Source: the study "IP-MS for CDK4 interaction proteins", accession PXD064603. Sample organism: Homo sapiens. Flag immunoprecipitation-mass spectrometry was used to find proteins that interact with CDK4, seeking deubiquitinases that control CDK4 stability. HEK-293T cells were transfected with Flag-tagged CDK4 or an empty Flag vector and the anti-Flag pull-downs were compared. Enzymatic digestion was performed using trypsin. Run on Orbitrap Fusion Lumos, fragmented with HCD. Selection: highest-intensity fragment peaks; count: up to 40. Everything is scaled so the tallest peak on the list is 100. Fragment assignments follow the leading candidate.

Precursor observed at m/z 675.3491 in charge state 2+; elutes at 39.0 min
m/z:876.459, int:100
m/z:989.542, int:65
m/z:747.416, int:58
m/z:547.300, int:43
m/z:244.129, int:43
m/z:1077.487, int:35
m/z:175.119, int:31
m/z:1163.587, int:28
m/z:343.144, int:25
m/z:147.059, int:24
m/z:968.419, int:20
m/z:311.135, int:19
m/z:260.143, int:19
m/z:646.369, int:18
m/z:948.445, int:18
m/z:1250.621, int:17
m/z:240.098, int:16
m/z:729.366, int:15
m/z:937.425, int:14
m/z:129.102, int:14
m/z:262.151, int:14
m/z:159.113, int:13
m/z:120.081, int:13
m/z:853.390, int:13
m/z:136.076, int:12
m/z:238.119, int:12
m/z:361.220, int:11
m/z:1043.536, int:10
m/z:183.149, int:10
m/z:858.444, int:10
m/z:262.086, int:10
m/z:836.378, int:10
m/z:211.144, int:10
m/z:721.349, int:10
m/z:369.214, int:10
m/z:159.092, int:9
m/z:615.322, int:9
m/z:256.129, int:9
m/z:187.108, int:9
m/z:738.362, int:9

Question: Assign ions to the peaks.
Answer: y1 at 175.119 | y2 at 262.151 | y3 at 361.220 | y4 at 547.300 | y5 at 646.369 | y6 at 747.416 | y7 at 876.459 | y8 at 989.542 | y9 at 1163.587 | y10 at 1250.621 | b2 at 187.108 | y7-18 at 858.444 | b3-18 at 343.144 | a2 at 159.113 | int SC[+71.0371] at 262.086 | imm W at 159.092

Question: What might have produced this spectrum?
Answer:
1) VSC[+71.0371]LETVWVSR (90%)

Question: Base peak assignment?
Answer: m/z 876.459 is identified as y7, representing the last 7 residues (ETVWVSR), charge 1+.

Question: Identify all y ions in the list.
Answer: y1, y2, y3, y4, y5, y6, y7, y8, y9 and y10.

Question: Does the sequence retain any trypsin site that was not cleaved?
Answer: None present.